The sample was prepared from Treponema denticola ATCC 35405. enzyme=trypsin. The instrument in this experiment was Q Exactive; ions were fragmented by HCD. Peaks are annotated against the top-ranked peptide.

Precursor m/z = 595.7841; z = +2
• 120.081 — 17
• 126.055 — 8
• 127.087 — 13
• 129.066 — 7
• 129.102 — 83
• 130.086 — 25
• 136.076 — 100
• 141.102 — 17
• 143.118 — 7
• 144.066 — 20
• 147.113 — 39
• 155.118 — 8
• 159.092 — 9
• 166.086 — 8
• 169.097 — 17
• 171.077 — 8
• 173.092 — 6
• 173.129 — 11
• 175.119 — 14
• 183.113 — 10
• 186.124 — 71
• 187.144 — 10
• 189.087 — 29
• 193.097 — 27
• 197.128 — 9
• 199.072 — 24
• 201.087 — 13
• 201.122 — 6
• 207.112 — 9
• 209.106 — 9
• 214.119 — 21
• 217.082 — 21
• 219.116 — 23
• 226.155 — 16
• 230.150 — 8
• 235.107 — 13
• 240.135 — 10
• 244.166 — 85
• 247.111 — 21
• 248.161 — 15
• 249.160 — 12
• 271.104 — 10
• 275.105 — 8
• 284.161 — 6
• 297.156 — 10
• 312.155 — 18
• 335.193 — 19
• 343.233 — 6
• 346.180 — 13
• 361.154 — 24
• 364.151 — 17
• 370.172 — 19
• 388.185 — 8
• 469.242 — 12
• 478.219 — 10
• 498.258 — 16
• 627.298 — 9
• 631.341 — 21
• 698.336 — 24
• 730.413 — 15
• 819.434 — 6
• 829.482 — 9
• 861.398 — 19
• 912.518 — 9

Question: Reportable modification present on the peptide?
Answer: None to report.

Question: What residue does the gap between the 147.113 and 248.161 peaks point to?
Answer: The match is threonine (T): gap 101.048, residue mass 101.048.

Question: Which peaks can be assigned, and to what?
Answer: 147.113 (y1); 248.161 (y2); 335.193 (y3); 498.258 (y4); 627.298 (y5); 698.336 (y6); 861.398 (y7); 217.082 (b2); 129.102 (y1-H2O); 130.086 (y1-NH3); 230.150 (y2-H2O); 199.072 (b2-H2O); 312.155 (b3-H2O); 189.087 (a2); 364.151 (internal YAE); 136.076 (imm. Y)

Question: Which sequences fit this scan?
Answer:
  DTLYAEYSTK: confident
Likely co-fragmented peptide: NVM(ox)VVSGGSVPK (2+), giving 214.119 (b2); 244.166 (y2); 343.233 (y3); 361.154 (b3); 631.341 (y7); 730.413 (y8); 829.482 (y9)